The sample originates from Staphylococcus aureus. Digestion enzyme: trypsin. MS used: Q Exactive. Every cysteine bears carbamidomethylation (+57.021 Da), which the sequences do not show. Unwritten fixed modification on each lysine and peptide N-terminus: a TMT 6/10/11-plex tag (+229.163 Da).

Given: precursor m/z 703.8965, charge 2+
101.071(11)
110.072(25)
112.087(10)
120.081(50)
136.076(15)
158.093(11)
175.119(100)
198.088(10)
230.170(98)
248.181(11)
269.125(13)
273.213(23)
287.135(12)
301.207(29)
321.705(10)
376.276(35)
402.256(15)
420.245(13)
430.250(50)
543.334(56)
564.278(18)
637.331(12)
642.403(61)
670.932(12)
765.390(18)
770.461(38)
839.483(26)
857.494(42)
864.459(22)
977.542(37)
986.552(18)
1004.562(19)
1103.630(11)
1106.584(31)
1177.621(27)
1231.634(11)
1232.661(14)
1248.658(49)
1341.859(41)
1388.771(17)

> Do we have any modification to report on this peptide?
Negative.

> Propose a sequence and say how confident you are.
{"AELVQSFVER": "99%"}

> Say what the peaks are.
{"175.119": "y1", "230.170": "tag ion", "642.403": "b4", "543.334": "b3", "120.081": "immonium F", "430.250": "b2", "857.494": "b6", "770.461": "b5", "977.542": "y8", "1106.584": "y9", "301.207": "b1", "839.483": "b6-H2O", "273.213": "a1", "864.459": "y7", "1004.562": "b7", "986.552": "b7-H2O", "765.390": "y6", "402.256": "a2", "287.135": "y2-NH3", "637.331": "y5", "1103.630": "b8", "101.071": "immonium Q", "158.093": "y1-NH3", "112.087": "immonium R-NH3"}

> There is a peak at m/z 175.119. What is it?
m/z 175.119 corresponds to y1, i.e. the last residue (R), charge 1+.

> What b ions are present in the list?
b1, b2, b3, b4, b5, b6, b7 and b8.

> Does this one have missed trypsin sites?
Zero.

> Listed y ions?
y1, y5, y6, y7, y8 and y9.